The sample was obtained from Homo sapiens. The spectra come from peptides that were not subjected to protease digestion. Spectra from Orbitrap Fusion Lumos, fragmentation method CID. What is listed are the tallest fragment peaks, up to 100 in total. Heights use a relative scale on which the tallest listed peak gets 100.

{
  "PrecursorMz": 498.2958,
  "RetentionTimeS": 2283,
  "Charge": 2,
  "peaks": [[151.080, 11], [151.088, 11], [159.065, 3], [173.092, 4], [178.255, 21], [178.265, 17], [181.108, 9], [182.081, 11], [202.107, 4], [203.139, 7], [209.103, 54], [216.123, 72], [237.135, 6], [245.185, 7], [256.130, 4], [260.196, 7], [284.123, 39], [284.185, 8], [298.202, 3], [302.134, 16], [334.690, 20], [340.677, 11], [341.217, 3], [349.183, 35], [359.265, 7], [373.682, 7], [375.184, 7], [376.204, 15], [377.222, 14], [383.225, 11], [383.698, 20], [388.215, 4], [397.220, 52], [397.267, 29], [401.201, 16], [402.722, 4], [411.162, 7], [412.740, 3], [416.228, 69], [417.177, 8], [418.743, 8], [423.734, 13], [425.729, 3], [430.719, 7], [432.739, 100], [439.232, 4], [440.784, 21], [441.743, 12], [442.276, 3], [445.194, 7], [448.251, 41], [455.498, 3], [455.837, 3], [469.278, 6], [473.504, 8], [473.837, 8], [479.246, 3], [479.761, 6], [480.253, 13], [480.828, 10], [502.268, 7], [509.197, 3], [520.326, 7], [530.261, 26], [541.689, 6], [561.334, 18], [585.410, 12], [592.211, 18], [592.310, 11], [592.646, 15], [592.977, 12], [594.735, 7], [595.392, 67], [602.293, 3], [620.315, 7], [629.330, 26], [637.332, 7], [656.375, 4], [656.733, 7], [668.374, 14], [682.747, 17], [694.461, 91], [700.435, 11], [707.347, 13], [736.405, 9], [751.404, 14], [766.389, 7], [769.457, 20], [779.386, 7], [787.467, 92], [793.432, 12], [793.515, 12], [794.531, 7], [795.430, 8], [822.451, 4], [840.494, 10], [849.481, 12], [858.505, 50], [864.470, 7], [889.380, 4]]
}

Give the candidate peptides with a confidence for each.
DSVVVHVLK
Reliability: very high
Other possibilities: none

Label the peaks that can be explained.
* 260.196 = y2
* 284.123 = b3-18
* 298.202 = y5^2
* 302.134 = b3
* 359.265 = y3
* 397.267 = y7^2
* 401.201 = b4
* 440.784 = y8^2
* 595.392 = y5
* 637.332 = b6
* 694.461 = y6
* 736.405 = b7
* 849.481 = b8
Further peaks fit a co-eluting peptide: HASDRIIAL, 2+, precursor 498.28. Ions: y2 203.139, b2 209.103, b4 411.162, y5 585.410, y6 700.435, y7 787.467, b7 793.432, y8 858.505, b8 864.470